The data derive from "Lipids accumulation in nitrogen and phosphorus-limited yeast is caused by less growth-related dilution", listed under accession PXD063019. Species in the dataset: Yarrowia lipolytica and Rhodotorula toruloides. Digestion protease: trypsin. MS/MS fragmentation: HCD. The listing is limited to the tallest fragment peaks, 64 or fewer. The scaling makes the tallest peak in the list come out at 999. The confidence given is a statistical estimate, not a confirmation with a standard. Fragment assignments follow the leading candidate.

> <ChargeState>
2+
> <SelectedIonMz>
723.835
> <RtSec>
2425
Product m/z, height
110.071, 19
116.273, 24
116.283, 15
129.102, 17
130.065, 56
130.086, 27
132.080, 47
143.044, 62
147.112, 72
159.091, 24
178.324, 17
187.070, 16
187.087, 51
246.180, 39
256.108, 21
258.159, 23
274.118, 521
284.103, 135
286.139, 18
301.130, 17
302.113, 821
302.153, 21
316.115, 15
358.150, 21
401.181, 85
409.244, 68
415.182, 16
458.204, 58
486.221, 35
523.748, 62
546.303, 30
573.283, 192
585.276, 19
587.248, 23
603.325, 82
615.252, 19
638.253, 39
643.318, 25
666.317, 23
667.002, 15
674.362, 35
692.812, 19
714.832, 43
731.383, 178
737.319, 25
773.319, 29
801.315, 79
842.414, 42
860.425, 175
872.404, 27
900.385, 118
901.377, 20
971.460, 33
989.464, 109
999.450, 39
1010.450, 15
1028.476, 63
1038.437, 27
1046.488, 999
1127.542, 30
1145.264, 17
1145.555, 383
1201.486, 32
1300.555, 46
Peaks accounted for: {"y1": 147.112, "y2": 246.180, "y3": 409.244, "y4": 546.303, "y5": 603.325, "y6": 674.362, "y7": 731.383, "y8": 860.425, "y9": 989.464, "y10": 1046.488, "y10(2+)": 523.748, "y11": 1145.555, "y11(2+)": 573.283, "y12(2+)": 666.317, "b2": 302.113, "b3": 401.181, "b4": 458.204, "b5": 587.248, "b9": 901.377, "b10": 1038.437, "b11": 1201.486, "b12": 1300.555, "y1-18": 129.102, "y1-17": 130.086, "y8-18": 842.414, "y9-18": 971.460, "y10-18": 1028.476, "y11-18": 1127.542, "b2-18": 284.103, "a2": 274.118, "parent-18(2+)": 714.832, "GE internal": 187.070, "VGE internal": 286.139, "HY internal": 301.130, "GEE internal": 316.115, "GHY internal": 358.150, "VGEE internal": 415.182, "imm H": 110.071, "imm W": 159.091}
Best match: DWVGEEGAGHYVK
Match probability: 99%
Alternatives: none
Modifications: none; Elemental formula: C65H91N17O21; Calculated monoisotopic mass: 1445.6575 Da; Backbone bonds with an ion: 12 of 12; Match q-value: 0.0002; Order taken from the database: none